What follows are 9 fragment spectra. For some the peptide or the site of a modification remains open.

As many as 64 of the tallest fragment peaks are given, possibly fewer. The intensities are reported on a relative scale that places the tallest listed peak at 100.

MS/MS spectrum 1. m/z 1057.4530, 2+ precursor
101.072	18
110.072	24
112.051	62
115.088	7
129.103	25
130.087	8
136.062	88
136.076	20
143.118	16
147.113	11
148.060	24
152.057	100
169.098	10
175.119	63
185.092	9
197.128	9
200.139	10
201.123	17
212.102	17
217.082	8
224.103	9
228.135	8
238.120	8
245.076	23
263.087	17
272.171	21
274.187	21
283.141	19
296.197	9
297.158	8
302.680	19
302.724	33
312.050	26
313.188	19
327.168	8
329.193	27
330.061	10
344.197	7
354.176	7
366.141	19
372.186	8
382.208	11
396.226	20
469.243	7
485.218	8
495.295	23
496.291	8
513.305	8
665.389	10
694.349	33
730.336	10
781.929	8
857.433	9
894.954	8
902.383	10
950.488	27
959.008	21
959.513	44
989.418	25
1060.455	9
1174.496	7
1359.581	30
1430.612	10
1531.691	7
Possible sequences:
* GIGGSLTAGGANASGDS[+79.9663]EEEVR: 98%
Peak labels: 175.119 (y1), 274.187 (y2), 228.135 (b3), 372.186 (b5), 730.336 (y6-H3PO4), 902.383 (y8-H3PO4), 989.418 (y9-H3PO4), 1060.455 (y10-H3PO4), 1174.496 (y11-H3PO4), 1359.581 (y14-H3PO4), 1430.612 (y15-H3PO4), 1531.691 (y16-H3PO4), 354.176 (b5-H2O), 143.118 (a2), 200.139 (a3)

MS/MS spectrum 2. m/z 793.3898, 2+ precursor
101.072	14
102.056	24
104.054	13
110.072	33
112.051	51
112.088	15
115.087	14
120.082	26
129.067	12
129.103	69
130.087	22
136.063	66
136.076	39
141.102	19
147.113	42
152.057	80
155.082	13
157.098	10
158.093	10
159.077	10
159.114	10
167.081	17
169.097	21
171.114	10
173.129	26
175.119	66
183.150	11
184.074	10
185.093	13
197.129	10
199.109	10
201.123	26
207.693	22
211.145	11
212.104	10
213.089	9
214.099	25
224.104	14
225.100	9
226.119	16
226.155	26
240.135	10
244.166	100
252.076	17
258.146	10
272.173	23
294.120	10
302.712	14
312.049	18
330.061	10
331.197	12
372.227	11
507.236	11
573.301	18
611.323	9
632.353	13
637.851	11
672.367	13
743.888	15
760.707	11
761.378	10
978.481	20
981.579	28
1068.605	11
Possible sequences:
* VNS[+79.9663]HSPLVVGGQSPK: 65%
* VNSHS[+79.9663]PLVVGGQSPK: 30%
These differ only in where the modification sits.
Peak labels for the leading candidate: 147.113 (y1), 244.166 (y2), 331.197 (y3), 573.301 (y6), 672.367 (y7), 981.579 (y10), 1068.605 (y11), 129.103 (y1-H2O), 130.087 (y1-NH3), 226.155 (y2-H2O), 637.851 (y13-H3PO4(2+)), 101.072 (immonium Q), 110.072 (immonium H)

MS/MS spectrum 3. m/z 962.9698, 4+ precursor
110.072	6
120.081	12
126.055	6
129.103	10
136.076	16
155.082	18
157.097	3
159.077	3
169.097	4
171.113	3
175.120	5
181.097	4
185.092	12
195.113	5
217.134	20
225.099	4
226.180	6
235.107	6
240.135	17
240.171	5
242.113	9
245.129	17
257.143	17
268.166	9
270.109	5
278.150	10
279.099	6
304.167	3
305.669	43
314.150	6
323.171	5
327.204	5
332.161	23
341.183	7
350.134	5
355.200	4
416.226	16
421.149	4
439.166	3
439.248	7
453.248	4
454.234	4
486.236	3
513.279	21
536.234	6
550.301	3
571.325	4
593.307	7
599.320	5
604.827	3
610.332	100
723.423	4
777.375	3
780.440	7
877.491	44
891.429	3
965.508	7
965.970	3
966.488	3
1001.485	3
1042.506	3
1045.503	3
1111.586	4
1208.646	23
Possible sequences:
* EKT[+79.9663]PPPEDAAVNPLHQTLAYDATTPFSPGLPPPSGR: 85%
Peak labels: 175.120 (y1), 416.226 (y4), 513.279 (y5), 257.143 (y5(2+)), 610.332 (y6), 305.669 (y6(2+)), 723.423 (y7), 780.440 (y8), 877.491 (y9), 439.248 (y9(2+)), 1111.586 (y11), 1208.646 (y12), 604.827 (y12(2+)), 1045.503 (b19(2+)), 593.307 (y6-NH3), 240.135 (b2-H2O), 341.183 (b3-H3PO4), 421.149 (b3-H2O), 155.082 (internal-PG), 157.097 (internal-SP-CO), 171.113 (internal-AV), 185.092 (internal-SP), 195.113 (internal-PP), 217.134 (internal-PF-CO), 235.107 (internal-AY), 242.113 (internal-SPG), 245.129 (internal-PF), 268.166 (internal-PGL), 279.099 (internal-YD), 314.150 (internal-PFS-H2O), 332.161 (internal-PFS), 350.134 (internal-AYD), 355.200 (internal-SPGL), 486.236 (internal-PFSPG), 536.234 (internal-PPPED), 599.320 (internal-PFSPGL), 110.072 (immonium H), 120.081 (immonium F), 136.076 (immonium Y)

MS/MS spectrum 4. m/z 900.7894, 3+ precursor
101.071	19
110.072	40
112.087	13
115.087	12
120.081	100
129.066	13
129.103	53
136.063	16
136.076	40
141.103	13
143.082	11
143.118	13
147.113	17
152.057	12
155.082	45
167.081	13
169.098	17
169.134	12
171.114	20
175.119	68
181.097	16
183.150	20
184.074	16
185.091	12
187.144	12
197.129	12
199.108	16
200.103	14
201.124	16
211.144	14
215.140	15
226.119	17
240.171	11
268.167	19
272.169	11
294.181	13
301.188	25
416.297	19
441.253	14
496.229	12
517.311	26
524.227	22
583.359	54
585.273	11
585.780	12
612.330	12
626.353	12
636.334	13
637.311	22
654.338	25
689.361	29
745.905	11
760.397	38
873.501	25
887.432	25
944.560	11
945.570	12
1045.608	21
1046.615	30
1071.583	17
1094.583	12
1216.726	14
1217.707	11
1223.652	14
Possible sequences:
* QQFHLPPVFPGITS[+79.9663]PTLAGDLAASR: 70%
* QQFHLPPVFPGIT[+79.9663]SPTLAGDLAASR: 20%
These differ only in where the modification sits.
Peak labels for the leading candidate: 175.119 (y1), 517.311 (y5), 689.361 (y7), 760.397 (y8), 1071.583 (y11), 654.338 (b5), 1094.583 (b9), 524.227 (b4-NH3), 637.311 (b5-NH3), 101.071 (a1), 268.167 (internal-PGI), 294.181 (internal-PPV), 441.253 (internal-PPVF), 110.072 (immonium H), 112.087 (immonium R-NH3), 120.081 (immonium F)

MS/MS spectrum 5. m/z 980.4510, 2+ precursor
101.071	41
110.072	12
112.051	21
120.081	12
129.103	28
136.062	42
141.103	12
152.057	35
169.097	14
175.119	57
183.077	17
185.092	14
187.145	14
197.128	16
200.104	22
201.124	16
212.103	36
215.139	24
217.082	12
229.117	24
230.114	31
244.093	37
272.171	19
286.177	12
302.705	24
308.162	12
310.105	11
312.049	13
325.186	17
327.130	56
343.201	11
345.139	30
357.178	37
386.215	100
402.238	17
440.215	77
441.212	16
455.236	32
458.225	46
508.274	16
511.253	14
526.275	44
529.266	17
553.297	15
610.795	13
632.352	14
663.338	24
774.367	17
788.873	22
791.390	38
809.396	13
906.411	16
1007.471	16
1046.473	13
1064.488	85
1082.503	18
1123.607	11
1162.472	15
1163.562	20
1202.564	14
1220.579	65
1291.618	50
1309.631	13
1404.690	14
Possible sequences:
* IDQTLAGVGTDQHAS[+79.9663]PNR: 99%
Peak labels: 175.119 (y1), 386.215 (y3), 1162.472 (y10), 229.117 (b2), 357.178 (b3), 458.225 (b4), 455.236 (y4-H3PO4), 526.275 (y5-H3PO4), 663.338 (y6-H3PO4), 791.390 (y7-H3PO4), 906.411 (y8-H3PO4), 1007.471 (y9-H3PO4), 1064.488 (y10-H3PO4), 1163.562 (y11-H3PO4), 1220.579 (y12-H3PO4), 610.795 (y12-H3PO4(2+)), 1291.618 (y13-H3PO4), 1404.690 (y14-H3PO4), 440.215 (b4-H2O), 553.297 (b5-H2O), 201.124 (a2), 187.145 (internal-TL-CO), 197.128 (internal-TL-H2O), 212.103 (internal-PN), 215.139 (internal-TL), 217.082 (internal-TD), 230.114 (internal-QT), 244.093 (internal-DQ), 286.177 (internal-TLA), 327.130 (internal-DQT-H2O), 345.139 (internal-DQT), 101.071 (immonium Q), 110.072 (immonium H)

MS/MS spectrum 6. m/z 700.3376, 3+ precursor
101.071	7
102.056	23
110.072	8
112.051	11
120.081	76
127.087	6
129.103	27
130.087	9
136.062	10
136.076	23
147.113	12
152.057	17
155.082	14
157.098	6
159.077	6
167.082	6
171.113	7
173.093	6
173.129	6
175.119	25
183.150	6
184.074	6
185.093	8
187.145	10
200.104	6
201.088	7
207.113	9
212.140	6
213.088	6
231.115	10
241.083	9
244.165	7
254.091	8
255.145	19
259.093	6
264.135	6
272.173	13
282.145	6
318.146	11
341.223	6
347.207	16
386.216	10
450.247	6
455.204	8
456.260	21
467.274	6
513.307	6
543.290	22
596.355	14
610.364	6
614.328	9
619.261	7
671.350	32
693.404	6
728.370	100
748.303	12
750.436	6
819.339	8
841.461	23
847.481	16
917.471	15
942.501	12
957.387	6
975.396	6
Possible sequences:
* QRS[+79.9663]IAEASSFTLGGASPSPR: 98%
Peak labels: 175.119 (y1), 272.173 (y2), 456.260 (y4), 543.290 (y5), 614.328 (y6), 671.350 (y7), 728.370 (y8), 841.461 (y9), 942.501 (y10), 255.145 (y2-NH3), 467.274 (b4-H3PO4), 619.261 (b5-NH3), 748.303 (b6-NH3), 819.339 (b7-NH3), 101.071 (a1), 157.098 (internal-SP-CO), 159.077 (internal-AS), 167.082 (internal-SP-H2O), 171.113 (internal-LG), 173.093 (internal-AE-CO), 185.093 (internal-SP), 201.088 (internal-AE), 264.135 (internal-PSP-H2O), 282.145 (internal-PSP), 102.056 (immonium E), 120.081 (immonium F)

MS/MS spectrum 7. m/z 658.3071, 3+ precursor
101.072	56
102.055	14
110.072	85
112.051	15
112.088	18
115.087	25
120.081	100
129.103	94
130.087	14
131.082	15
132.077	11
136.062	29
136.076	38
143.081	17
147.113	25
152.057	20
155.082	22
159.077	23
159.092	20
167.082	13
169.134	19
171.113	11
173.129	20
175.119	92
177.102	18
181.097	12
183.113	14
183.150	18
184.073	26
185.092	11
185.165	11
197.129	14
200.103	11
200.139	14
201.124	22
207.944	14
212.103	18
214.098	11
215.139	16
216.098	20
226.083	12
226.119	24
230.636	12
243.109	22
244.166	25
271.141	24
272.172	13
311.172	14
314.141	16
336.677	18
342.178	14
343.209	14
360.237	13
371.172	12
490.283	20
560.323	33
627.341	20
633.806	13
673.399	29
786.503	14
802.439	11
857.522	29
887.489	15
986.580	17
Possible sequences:
* EYHSS[+79.9663]PIPQQVHFPAR: 40%
* EY[+79.9663]HSSPIPQQVHFPAR: 35%
* EYHS[+79.9663]SPIPQQVHFPAR: 15%
These differ only in where the modification sits.
Peak labels for the leading candidate: 175.119 (y1), 343.209 (y3), 490.283 (y4), 627.341 (y5), 102.055 (a1), 101.072 (immonium Q), 110.072 (immonium H), 112.088 (immonium R-NH3), 120.081 (immonium F), 136.076 (immonium Y)

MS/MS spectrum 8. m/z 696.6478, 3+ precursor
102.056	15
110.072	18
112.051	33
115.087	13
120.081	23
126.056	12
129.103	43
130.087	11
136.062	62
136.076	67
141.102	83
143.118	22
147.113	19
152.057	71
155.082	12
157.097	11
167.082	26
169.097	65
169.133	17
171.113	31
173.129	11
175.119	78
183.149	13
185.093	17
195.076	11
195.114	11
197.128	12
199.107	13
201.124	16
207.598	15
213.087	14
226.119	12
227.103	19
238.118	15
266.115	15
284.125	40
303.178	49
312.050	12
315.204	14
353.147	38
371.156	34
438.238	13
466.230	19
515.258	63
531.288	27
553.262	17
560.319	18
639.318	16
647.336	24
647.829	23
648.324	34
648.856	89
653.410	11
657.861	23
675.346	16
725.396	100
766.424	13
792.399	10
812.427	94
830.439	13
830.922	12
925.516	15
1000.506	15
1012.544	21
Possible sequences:
* YS[+79.9663]PSSGTKAEPDLDAVSQR: 60%
* YSPS[+79.9663]SGTKAEPDLDAVSQR: 15%
* YSPSS[+79.9663]GTKAEPDLDAVSQR: 10%
These differ only in where the modification sits.
Peak labels for the leading candidate: 175.119 (y1), 303.178 (y2), 560.319 (y5), 675.346 (y6), 1000.506 (y9), 830.922 (y16(2+)), 102.056 (immonium E), 136.076 (immonium Y)

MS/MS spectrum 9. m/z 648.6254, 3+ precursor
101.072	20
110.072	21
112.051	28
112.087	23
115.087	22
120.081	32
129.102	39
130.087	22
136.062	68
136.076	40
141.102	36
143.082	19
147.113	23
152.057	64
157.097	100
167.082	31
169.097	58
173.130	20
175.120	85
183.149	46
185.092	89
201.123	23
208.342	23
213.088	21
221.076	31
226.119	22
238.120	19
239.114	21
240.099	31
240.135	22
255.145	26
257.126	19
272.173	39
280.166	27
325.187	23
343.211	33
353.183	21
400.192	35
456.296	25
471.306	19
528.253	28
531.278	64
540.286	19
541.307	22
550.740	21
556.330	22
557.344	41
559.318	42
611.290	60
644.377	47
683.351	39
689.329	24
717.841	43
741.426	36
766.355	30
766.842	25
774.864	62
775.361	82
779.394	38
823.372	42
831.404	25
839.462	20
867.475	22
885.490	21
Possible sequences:
* SPINGSGGDGGYRS[+79.9663]PSLSR: 45%
* SPINGS[+79.9663]GGDGGYRSPSLSR: 25%
* SPINGSGGDGGYRSPS[+79.9663]LSR: 10%
* SPINGSGGDGGYRSPSLS[+79.9663]R: 5%
These differ only in where the modification sits.
Peak labels for the leading candidate: 175.120 (y1), 559.318 (y5), 280.166 (y5(2+)), 766.842 (y15(2+)), 185.092 (b2), 541.307 (y5-H2O), 531.278 (y10-H3PO4(2+)), 689.329 (y14-H3PO4(2+)), 717.841 (y15-H3PO4(2+)), 774.864 (y16-H3PO4(2+)), 831.404 (y17-H3PO4(2+)), 167.082 (b2-H2O), 157.097 (a2), 325.187 (internal-PIN), 112.087 (immonium R-NH3), 136.076 (immonium Y), 775.361 (y16-H3PO4(2+) 13C)

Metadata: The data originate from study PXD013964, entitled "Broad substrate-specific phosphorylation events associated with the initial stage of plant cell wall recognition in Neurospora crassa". The sample was obtained from Neurospora crassa. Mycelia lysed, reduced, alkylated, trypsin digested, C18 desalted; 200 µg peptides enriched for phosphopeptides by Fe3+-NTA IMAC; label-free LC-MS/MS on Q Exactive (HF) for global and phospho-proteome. Proteolysis was carried out with trypsin.